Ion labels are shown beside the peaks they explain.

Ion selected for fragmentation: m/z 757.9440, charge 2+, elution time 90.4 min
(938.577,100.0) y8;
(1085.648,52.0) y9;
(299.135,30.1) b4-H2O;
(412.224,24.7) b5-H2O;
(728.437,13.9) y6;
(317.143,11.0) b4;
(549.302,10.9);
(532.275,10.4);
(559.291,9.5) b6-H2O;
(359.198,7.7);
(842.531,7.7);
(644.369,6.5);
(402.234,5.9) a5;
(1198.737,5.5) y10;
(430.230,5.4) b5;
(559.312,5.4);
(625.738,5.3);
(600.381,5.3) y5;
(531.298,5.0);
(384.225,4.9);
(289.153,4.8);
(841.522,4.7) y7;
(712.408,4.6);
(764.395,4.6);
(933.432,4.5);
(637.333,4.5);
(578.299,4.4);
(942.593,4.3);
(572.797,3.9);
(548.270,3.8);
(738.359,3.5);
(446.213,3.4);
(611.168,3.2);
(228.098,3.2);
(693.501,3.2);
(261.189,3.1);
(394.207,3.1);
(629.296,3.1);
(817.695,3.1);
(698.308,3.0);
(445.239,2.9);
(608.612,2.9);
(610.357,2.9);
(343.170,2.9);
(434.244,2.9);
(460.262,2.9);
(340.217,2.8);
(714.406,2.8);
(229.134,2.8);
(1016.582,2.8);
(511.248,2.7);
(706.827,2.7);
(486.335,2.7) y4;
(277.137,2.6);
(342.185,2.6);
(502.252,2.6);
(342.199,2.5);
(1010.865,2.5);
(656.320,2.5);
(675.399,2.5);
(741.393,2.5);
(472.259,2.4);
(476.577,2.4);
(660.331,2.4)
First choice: ATGSIFPLQNVLVR
Probability correct: 99%
Formula: C69H115N19O19
Theoretical neutral mass: 1513.8617 Da
Matched intensity: 58%
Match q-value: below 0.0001
Protein match: Small ribosomal subunit protein eS1B (rps102, O94438)
Residues: 200-213

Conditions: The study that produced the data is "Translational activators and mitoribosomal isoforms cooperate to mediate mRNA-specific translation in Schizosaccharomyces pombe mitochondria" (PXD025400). Derived from Schizosaccharomyces pombe 927. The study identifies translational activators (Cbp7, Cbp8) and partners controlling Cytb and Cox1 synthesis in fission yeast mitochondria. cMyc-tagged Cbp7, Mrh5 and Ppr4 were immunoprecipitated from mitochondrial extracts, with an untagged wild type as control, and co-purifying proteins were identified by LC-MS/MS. Experimental condition: material: mitochondria; extract: anti-cMyc immunoprecipitate. The peptides result from digestion with trypsin. The instrument was timsTOF Pro.